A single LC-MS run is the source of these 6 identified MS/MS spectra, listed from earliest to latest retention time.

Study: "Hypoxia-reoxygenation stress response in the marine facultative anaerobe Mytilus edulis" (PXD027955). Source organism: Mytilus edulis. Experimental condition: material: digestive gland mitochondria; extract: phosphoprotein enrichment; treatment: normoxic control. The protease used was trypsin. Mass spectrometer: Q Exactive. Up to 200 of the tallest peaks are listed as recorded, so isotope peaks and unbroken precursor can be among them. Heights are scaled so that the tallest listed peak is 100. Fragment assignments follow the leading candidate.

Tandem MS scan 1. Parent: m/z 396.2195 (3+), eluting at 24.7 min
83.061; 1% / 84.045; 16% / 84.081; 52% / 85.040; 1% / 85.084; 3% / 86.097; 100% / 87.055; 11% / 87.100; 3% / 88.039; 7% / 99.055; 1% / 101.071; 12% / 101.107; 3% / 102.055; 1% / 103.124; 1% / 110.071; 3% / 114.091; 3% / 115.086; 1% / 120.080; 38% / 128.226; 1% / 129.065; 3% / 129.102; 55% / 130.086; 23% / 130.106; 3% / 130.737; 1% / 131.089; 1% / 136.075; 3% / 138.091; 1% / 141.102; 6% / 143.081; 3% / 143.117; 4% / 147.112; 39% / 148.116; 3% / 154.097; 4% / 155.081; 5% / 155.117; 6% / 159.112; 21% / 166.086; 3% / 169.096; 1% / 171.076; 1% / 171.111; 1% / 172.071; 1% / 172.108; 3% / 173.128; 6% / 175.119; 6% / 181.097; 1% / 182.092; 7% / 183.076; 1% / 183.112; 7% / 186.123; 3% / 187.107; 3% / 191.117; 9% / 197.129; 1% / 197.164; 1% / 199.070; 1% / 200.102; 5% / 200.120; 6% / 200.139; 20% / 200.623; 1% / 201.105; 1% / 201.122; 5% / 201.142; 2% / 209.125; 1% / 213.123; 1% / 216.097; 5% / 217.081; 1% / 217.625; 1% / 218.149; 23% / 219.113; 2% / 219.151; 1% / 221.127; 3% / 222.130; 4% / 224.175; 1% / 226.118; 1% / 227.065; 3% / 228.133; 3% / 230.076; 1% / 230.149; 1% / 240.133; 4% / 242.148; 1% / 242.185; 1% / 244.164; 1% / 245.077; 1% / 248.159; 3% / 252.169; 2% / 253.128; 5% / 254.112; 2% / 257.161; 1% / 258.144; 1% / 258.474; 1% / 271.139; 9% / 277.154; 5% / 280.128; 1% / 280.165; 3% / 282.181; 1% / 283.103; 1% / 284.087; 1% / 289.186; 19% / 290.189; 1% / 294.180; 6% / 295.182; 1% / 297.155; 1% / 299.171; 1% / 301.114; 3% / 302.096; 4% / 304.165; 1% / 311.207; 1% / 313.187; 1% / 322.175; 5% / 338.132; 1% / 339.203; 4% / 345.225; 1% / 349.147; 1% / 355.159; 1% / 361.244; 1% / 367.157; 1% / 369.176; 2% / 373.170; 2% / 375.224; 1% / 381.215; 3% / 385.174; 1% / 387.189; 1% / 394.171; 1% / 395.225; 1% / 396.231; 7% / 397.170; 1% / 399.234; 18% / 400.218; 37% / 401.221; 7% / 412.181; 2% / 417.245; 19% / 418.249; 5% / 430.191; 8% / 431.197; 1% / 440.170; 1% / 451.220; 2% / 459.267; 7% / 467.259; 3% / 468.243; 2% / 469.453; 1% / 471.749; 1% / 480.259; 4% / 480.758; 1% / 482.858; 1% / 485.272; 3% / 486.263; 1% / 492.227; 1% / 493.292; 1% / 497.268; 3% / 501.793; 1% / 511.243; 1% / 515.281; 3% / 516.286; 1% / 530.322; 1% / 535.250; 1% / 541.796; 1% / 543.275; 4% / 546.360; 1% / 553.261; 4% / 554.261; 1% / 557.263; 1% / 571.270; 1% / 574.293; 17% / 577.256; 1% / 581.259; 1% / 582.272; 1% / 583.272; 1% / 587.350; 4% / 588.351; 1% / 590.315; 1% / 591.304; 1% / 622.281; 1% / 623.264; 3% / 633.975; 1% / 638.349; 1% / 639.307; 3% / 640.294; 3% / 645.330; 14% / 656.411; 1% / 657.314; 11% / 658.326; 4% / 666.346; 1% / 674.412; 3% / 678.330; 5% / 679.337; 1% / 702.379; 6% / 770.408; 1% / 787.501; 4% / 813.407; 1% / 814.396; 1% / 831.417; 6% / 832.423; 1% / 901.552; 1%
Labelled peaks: y1 (147.112) | y2 (218.149) | y3 (289.186) | y4 (417.245) | y4²⁺ (209.125) | y5 (530.322) | y6 (587.350) | y6²⁺ (294.180) | y7 (702.379) | y8 (831.417) | y9²⁺ (480.259) | b2 (228.133) | b4 (485.272) | b6 (657.314) | b7 (770.408) | y1-H2O (129.102) | y1-NH3 (130.086) | y4-H2O (399.234) | y4-NH3 (400.218) | y8-H2O (813.407) | y8-NH3 (814.396) | y9-NH3²⁺ (471.749) | b3-NH3 (339.203) | b4-H2O (467.259) | b4-NH3 (468.243) | b5-NH3 (583.272) | b6-H2O (639.307) | b6-NH3 (640.294) | a1 (87.055) | a2 (200.139) | int. AA-CO (115.086) | int. AA (143.081) | int. GI-CO (143.117) | int. GI (171.111) | int. QA-CO (172.108) | int. QA (200.102) | int. ED-CO (217.081) | int. ED-H2O (227.065) | int. KE-CO (230.149) | int. KE-H2O (240.133) | int. IQ (242.148) | int. LK (242.185) | int. ED (245.077) | int. KE (258.144) | int. QAA (271.139) | int. EDG-H2O (284.087) | int. GIQ (299.171) | int. EDG (302.096) | int. IQA (313.187) | int. KED-H2O (355.159) | int. KED (373.170) | int. KEDG (430.191) | immonium E-H2O (84.045) | immonium K-NH3 (84.081) | immonium L/I (86.097) | immonium D (88.039) | immonium Q (101.071) | immonium K (101.107) | immonium E (102.055) | immonium K-NH3 iso1 (85.084) | immonium L/I iso1 (87.100) | y1-H2O iso1 (130.106) | y1-NH3 iso1 (131.089) | y1 iso1 (148.116) | y2 iso1 (219.151) | y3 iso1 (290.189) | y4-NH3 iso1 (401.221) | y4 iso1 (418.249) | int. KEDG iso1 (431.197) | y9²⁺ iso1 (480.758) | y6 iso1 (588.351) | y8 iso1 (832.423)
Best candidate: NLKEDGIQAAK, 99%
Cleavages seen: 9 of 10
Organism: Mytilus edulis

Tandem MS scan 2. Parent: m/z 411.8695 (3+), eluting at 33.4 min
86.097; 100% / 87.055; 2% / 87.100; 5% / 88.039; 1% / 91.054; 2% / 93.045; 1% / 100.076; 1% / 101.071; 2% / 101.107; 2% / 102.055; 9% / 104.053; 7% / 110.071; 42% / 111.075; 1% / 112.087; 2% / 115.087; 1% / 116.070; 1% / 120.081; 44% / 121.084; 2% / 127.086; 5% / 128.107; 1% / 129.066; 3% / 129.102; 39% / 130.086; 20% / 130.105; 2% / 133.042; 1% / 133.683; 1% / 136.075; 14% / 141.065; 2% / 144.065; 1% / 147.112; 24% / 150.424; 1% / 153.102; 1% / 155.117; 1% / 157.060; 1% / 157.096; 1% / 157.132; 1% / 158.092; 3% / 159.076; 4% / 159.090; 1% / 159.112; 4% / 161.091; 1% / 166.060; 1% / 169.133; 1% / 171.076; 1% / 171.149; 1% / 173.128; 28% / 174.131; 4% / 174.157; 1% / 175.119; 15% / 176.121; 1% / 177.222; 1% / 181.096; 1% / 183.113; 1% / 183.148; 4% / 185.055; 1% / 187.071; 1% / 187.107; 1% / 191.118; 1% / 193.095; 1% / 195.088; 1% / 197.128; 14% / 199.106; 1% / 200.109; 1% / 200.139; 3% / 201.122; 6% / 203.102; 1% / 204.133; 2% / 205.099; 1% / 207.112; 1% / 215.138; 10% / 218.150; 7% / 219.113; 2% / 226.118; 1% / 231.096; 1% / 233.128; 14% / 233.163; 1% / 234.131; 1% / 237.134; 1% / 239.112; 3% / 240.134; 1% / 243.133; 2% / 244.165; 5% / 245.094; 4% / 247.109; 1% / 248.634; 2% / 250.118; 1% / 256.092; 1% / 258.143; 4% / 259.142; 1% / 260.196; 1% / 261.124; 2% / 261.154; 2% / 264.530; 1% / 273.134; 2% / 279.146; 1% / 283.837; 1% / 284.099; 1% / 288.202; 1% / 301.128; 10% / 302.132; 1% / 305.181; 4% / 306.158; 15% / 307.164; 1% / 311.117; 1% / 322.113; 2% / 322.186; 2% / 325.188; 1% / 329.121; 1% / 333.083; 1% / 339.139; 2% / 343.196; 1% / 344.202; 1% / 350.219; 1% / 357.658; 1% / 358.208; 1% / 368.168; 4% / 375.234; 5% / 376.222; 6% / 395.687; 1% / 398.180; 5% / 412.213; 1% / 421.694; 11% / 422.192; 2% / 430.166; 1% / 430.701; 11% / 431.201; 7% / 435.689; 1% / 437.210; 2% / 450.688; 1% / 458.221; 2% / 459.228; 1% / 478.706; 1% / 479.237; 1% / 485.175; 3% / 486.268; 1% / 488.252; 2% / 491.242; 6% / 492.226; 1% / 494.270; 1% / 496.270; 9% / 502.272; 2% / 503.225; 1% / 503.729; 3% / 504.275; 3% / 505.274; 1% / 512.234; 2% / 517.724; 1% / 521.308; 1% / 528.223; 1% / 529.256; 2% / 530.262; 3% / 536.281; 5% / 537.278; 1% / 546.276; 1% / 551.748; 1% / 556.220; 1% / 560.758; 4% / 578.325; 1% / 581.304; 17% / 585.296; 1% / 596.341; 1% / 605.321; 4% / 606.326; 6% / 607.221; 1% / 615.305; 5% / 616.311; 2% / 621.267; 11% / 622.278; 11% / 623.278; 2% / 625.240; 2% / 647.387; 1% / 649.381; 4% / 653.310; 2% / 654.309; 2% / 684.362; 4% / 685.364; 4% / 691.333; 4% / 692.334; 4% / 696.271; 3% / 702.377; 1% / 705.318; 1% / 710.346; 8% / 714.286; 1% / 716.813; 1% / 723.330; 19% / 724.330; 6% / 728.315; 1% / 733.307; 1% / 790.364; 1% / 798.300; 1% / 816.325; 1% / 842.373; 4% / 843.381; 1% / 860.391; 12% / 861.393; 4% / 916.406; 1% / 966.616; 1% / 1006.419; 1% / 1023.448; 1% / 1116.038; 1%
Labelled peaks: y1 (147.112) | y2 (218.150) | y3 (305.181) | y4 (376.222) | y5 (491.242) | y6 (622.278) | y7 (723.330) | y8 (860.391) | y8²⁺ (430.701) | y9 (1023.448) | y9²⁺ (512.234) | y10²⁺ (560.758) | y1-H2O (129.102) | y1-NH3 (130.086) | y2-H2O (200.139) | y2-NH3 (201.122) | y4-H2O (358.208) | y7-H2O (705.318) | y8-H2O (842.373) | y8-H2O²⁺ (421.694) | y9-NH3 (1006.419) | y9-H2O²⁺ (503.225) | y10-H2O²⁺ (551.748) | a2 (183.148) | int. AS-H2O (141.065) | int. AS (159.076) | int. DA (187.071) | int. PY-CO (233.128) | int. HT (239.112) | int. PY (261.124) | int. YH-CO (273.134) | int. YH (301.128) | int. PYH (398.180) | immonium L/I (86.097) | immonium D (88.039) | immonium K (101.107) | immonium M (104.053) | immonium H (110.071) | immonium Y (136.075) | immonium L/I iso1 (87.100) | immonium H iso1 (111.075) | y1-H2O iso1 (130.105) | int. PY-CO iso1 (234.131) | int. YH iso1 (302.132) | y8-H2O²⁺ iso1 (422.192) | y8²⁺ iso1 (431.201) | y6 iso1 (623.278) | y7 iso1 (724.330) | y8-H2O iso1 (843.381) | y8 iso1 (861.393)
Best candidate: IPYHTMDASAK, 99%
Cleavages seen: 10 of 10
Organism: Mytilus edulis

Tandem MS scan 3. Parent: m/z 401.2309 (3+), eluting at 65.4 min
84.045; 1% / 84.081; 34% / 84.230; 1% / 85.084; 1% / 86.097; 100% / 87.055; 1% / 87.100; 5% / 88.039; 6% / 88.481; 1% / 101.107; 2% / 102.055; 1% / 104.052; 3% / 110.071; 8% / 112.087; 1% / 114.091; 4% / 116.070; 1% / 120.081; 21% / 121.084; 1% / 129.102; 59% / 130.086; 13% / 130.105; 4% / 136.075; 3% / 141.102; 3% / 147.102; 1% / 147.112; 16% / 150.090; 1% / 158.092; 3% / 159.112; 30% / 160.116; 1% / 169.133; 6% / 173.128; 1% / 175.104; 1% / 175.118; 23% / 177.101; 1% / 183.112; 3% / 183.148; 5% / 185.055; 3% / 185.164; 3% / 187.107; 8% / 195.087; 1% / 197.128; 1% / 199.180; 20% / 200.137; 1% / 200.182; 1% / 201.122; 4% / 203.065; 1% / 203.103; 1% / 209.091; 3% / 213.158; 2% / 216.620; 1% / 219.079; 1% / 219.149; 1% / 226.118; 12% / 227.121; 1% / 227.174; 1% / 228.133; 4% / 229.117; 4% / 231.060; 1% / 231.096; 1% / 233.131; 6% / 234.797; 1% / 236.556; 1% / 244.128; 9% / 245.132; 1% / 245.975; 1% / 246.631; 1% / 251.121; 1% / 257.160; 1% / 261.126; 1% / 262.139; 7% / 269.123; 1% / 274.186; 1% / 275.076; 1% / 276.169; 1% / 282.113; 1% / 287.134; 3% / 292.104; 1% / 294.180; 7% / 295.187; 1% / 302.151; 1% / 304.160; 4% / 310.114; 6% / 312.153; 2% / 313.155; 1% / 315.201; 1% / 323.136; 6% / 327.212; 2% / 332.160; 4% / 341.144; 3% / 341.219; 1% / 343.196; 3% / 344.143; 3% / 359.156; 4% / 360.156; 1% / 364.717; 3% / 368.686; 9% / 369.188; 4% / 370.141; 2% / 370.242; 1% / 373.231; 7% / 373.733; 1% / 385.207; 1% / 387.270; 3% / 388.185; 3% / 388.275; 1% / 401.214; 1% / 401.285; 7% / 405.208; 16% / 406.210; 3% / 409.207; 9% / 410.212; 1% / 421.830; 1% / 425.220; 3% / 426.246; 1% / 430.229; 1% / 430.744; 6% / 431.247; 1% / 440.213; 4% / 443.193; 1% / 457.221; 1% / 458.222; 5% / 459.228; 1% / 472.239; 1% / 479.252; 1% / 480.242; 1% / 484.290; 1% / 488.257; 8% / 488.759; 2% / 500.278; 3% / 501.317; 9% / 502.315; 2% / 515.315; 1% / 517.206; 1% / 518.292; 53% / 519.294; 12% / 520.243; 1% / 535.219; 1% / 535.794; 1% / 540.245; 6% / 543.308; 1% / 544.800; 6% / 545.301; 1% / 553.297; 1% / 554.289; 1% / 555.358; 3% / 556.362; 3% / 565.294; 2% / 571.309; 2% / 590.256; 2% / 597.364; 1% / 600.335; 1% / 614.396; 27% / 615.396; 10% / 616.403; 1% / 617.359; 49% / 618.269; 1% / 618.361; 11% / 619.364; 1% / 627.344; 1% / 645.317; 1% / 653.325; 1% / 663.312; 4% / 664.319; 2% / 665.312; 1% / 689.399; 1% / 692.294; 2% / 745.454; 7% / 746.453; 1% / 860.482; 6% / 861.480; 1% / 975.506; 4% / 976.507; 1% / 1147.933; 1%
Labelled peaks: y1 (175.118) | y2 (304.160) | y3 (405.208) | y4 (518.292) | y5 (617.359) | y6 (745.454) | y6²⁺ (373.231) | y7 (860.482) | y7²⁺ (430.744) | y8 (975.506) | y8²⁺ (488.257) | y9²⁺ (544.800) | b2 (227.174) | y1-NH3 (158.092) | y2-NH3 (287.134) | y3-NH3 (388.185) | y4-H2O (500.278) | y5-NH3 (600.335) | y6-NH3²⁺ (364.717) | y8-H2O²⁺ (479.252) | y9-H2O²⁺ (535.794) | a2 (199.180) | int. VL-CO (185.164) | int. LD-CO (201.122) | int. DD-CO (203.065) | int. TE-CO (203.103) | int. VL (213.158) | int. LD (229.117) | int. DD (231.060) | int. TE (231.096) | int. DK (244.128) | int. DKV (343.196) | int. LDD (344.143) | int. DDK (359.156) | int. DDKV (458.222) | int. LDDK (472.239) | immonium E-H2O (84.045) | immonium K-NH3 (84.081) | immonium L/I (86.097) | immonium D (88.039) | immonium K (101.107) | immonium E (102.055) | immonium R-NH3 (112.087) | immonium K-NH3 iso1 (85.084) | immonium L/I iso1 (87.100) | a2 iso1 (200.182) | int. DK iso1 (245.132) | int. DDK iso1 (360.156) | y6²⁺ iso1 (373.733) | y3 iso1 (406.210) | y7²⁺ iso1 (431.247) | int. DDKV iso1 (459.228) | y8²⁺ iso1 (488.759) | y4 iso1 (519.294) | y9²⁺ iso1 (545.301) | y5 iso1 (618.361) | y5 iso2 (619.364) | y6 iso1 (746.453) | y7 iso1 (861.480) | y8 iso1 (976.507)
Best candidate: LLDDKVLTER, 99%
Cleavages seen: 9 of 9
Organism: Mytilus edulis

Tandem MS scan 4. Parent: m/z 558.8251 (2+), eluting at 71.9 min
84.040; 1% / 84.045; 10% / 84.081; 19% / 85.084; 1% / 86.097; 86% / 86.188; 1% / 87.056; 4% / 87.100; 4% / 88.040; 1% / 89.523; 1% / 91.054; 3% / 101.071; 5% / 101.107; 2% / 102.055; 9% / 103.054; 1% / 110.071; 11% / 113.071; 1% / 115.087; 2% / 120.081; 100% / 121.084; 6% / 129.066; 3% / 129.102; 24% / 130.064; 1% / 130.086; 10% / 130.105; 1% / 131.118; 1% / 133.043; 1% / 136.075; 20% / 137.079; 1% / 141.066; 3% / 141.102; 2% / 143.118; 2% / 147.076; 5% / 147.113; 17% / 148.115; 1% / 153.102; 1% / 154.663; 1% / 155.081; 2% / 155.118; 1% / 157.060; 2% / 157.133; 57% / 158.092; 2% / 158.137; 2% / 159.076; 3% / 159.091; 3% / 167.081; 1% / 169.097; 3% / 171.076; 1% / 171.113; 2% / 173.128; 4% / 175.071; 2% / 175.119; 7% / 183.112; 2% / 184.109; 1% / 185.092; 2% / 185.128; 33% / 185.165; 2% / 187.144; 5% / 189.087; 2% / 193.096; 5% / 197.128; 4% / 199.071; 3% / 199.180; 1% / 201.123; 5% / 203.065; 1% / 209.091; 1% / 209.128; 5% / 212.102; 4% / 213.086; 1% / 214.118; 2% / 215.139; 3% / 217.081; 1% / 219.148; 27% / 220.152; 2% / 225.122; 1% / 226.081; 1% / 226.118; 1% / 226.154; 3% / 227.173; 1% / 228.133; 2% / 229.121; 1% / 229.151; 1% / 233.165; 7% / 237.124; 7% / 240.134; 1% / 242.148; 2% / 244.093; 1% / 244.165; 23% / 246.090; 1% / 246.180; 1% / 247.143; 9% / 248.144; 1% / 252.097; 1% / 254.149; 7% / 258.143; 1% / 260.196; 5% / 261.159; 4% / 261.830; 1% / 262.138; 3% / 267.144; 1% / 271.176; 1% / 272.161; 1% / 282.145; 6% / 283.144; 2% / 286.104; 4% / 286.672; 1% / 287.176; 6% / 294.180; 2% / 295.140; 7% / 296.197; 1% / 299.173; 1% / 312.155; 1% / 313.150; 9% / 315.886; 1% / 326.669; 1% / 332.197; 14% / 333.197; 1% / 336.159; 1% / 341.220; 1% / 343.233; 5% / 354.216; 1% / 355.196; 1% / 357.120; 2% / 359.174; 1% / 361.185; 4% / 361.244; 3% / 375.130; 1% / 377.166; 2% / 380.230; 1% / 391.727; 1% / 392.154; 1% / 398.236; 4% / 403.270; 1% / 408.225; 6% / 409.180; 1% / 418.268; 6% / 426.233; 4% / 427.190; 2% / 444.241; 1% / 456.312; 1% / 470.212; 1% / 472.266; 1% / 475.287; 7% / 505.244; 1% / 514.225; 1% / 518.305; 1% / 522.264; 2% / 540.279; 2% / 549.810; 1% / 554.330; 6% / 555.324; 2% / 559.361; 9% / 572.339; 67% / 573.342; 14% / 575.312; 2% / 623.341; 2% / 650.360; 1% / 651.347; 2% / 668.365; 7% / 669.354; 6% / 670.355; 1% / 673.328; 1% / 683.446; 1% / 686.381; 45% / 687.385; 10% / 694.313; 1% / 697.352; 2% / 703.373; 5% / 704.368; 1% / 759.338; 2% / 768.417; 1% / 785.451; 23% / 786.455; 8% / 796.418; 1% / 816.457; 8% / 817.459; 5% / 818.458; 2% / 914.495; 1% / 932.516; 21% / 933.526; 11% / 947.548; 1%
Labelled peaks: y1 (147.113) | y2 (260.196) | y3 (361.244) | y4 (418.268) | y5 (475.287) | y6 (572.339) | y6²⁺ (286.672) | y7 (686.381) | y8 (785.451) | y9 (932.516) | b2 (185.128) | b3 (332.197) | y1-H2O (129.102) | y1-NH3 (130.086) | y3-H2O (343.233) | y6-H2O (554.330) | y7-H2O (668.365) | y7-NH3 (669.354) | y8-NH3 (768.417) | a2 (157.133) | int. GT-H2O (141.066) | int. PG (155.081) | int. GT (159.076) | int. NP-CO (184.109) | int. TI-CO (187.144) | int. TI-H2O (197.128) | int. NP (212.102) | int. VN (214.118) | int. TI (215.139) | int. FV-CO (219.148) | int. LF-CO (233.165) | int. FV (247.143) | int. GTI-H2O (254.149) | int. LF (261.159) | int. GTI (272.161) | int. PGGT (313.150) | int. FVN (361.185) | int. PGGTI (426.233) | immonium K-NH3 (84.081) | immonium L/I (86.097) | immonium N (87.056) | immonium K (101.107) | immonium F (120.081) | immonium K-NH3 iso1 (85.084) | immonium L/I iso1 (87.100) | immonium F iso1 (121.084) | y1-H2O iso1 (130.105) | y1 iso1 (148.115) | a2 iso1 (158.137) | int. FV-CO iso1 (220.152) | int. FV iso1 (248.144) | b3 iso1 (333.197) | y6 iso1 (573.342) | y7-NH3 iso1 (670.355) | y7 iso1 (687.385) | y8 iso1 (786.455) | y9 iso1 (933.526)
Best candidate: ALFVNPGGTIK, 99%
Cleavages seen: 9 of 10
Organism: Mytilus edulis

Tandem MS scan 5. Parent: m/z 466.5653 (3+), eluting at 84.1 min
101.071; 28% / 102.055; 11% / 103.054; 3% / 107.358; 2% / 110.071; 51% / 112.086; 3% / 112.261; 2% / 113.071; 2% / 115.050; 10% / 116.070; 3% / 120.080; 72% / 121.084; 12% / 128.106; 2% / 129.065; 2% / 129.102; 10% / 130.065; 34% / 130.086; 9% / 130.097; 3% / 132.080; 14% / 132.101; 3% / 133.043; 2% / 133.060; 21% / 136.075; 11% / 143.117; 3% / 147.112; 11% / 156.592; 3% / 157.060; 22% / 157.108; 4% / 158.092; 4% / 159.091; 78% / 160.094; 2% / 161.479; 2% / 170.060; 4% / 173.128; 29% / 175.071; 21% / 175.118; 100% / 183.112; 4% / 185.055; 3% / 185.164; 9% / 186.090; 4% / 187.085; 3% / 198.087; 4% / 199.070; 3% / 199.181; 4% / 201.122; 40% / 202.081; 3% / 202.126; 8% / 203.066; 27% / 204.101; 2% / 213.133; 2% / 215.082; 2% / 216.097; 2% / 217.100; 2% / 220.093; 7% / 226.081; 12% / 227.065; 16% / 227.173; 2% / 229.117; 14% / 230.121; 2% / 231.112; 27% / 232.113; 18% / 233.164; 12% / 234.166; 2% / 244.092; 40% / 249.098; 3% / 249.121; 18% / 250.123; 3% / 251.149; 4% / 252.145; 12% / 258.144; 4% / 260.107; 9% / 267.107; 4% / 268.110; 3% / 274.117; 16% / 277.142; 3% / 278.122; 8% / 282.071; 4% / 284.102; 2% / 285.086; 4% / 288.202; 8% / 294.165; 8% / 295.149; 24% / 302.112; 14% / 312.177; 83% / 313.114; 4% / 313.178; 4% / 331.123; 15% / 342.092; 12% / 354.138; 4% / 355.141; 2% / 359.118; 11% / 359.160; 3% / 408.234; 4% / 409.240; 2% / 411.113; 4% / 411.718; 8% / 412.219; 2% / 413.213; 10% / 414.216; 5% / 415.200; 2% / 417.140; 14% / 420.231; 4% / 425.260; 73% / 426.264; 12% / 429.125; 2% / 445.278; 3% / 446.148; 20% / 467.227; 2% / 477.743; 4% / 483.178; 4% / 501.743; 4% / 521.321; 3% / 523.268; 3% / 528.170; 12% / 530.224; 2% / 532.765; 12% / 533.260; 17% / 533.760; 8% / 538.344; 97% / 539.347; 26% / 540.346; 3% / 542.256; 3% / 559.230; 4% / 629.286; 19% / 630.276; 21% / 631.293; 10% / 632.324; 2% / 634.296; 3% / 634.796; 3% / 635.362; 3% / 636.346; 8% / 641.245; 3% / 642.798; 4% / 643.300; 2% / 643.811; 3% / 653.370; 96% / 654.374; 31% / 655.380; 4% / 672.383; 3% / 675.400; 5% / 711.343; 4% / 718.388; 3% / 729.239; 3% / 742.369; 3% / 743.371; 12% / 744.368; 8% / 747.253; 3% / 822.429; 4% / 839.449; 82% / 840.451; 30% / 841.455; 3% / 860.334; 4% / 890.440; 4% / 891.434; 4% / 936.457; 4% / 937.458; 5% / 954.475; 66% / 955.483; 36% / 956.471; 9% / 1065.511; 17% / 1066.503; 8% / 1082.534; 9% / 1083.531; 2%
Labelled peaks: y1 (175.118) | y2 (312.177) | y2²⁺ (156.592) | y3 (425.260) | y3²⁺ (213.133) | y4 (538.344) | y5 (653.370) | y6 (839.449) | y6²⁺ (420.231) | y7 (954.475) | y7²⁺ (477.743) | y8 (1082.534) | y10²⁺ (642.798) | b2 (201.122) | b5 (559.230) | b7 (860.334) | y1-H2O (157.108) | y1-NH3 (158.092) | y2-H2O (294.165) | y2-NH3 (295.149) | y3-NH3 (408.234) | y4-NH3 (521.321) | y5-H2O (635.362) | y5-NH3 (636.346) | y6-NH3 (822.429) | y6-NH3²⁺ (411.718) | y7-H2O (936.457) | y8-NH3 (1065.511) | y8-H2O²⁺ (532.765) | y8-NH3²⁺ (533.260) | b2-H2O (183.112) | a2 (173.128) | int. SD-CO (175.071) | int. SD-H2O (185.055) | int. LI-CO (199.181) | int. SD (203.066) | int. DQ-CO (216.097) | int. LI (227.173) | int. DL (229.117) | int. DQ (244.092) | int. IH (251.149) | int. DW-CO (274.117) | int. DW (302.112) | int. SDQ-H2O (313.114) | int. SDQ (331.123) | int. DQD (359.118) | int. DWD (417.140) | int. SDQD (446.148) | int. DWDL (530.224) | immonium Q (101.071) | immonium H (110.071) | immonium R-NH3 (112.086) | immonium W (159.091) | immonium W iso1 (160.094) | b2 iso1 (202.126) | int. DL iso1 (230.121) | y2 iso1 (313.178) | y3-NH3 iso1 (409.240) | y6-NH3²⁺ iso1 (412.219) | y3 iso1 (426.264) | y8-NH3²⁺ iso1 (533.760) | y4 iso1 (539.347) | y4 iso2 (540.346) | y10²⁺ iso1 (643.300) | y5 iso1 (654.374) | y5 iso2 (655.380) | y6 iso1 (840.451) | y6 iso2 (841.455) | y7-H2O iso1 (937.458) | y7 iso1 (955.483) | y8 iso1 (1083.531)
Best candidate: ISDQDWDLIHR, 99%
Cleavages seen: 10 of 10
Organism: Mytilus edulis
Likely interfering peptide: EFVEFISEHEK, charge 3, m/z 465.23; its peaks: y1 (147.112) | y3 (413.213) | y4 (542.256) | y5 (629.286) | y6 (742.369)

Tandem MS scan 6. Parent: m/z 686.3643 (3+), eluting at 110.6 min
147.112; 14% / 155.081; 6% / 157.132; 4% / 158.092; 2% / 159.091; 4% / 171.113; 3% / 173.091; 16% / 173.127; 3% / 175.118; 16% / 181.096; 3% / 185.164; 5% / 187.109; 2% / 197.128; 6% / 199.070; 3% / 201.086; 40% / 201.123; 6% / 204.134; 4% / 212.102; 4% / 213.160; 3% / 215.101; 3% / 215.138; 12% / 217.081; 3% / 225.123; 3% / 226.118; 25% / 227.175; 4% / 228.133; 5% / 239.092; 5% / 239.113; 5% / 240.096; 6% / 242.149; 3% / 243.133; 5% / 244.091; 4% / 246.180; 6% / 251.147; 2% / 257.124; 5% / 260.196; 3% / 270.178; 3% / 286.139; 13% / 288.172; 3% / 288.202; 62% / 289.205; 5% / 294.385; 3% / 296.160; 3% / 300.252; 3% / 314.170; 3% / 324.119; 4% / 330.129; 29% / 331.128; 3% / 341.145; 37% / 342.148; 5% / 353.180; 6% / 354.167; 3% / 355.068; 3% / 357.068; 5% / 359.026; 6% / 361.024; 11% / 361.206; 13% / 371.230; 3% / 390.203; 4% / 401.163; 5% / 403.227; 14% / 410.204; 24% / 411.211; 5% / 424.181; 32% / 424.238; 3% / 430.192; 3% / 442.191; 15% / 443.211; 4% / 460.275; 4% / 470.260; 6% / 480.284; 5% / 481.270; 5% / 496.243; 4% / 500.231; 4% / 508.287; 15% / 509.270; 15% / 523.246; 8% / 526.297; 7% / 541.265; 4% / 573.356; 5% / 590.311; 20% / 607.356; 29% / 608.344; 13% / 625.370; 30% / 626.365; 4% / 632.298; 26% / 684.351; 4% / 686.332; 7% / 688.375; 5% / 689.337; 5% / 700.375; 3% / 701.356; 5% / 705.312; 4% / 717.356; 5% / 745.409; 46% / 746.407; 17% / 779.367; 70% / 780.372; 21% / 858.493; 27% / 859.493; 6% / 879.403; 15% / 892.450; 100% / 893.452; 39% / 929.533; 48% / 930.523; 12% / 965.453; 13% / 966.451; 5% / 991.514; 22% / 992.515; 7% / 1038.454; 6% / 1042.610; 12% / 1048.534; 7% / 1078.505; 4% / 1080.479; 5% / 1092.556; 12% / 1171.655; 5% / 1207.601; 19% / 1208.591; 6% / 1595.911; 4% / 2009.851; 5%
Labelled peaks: y1 (175.118) | y2 (288.202) | y3 (403.227) | y5 (632.298) | y6 (779.367) | y7 (892.450) | y8 (991.514) | y9 (1092.556) | y10 (1207.601) | b2 (257.124) | b5 (526.297) | b6 (625.370) | y1-NH3 (158.092) | b2-H2O (239.113) | b2-NH3 (240.096) | b3-NH3 (353.180) | b4-NH3 (410.204) | b5-H2O (508.287) | b5-NH3 (509.270) | b6-H2O (607.356) | b6-NH3 (608.344) | b10-H2O (1048.534) | int. IG (171.113) | int. TV-CO (173.127) | int. VL-CO (185.164) | int. VP (197.128) | int. DT-H2O (199.070) | int. TV (201.123) | int. VL (213.160) | int. DT (217.081) | int. PQ (226.118) | int. QI (242.149) | int. QD (244.091) | int. IGV (270.178) | int. PQD (341.145) | int. PQDT (442.191) | y2 iso1 (289.205) | int. PQD iso1 (342.148) | b4-NH3 iso1 (411.211) | y6 iso1 (780.372) | y7 iso1 (893.452) | y8 iso1 (992.515)
Best candidate: QQIGVVPQDTVLFNDDIR, 90%
Cleavages seen: 12 of 17
Organism: Mytilus edulis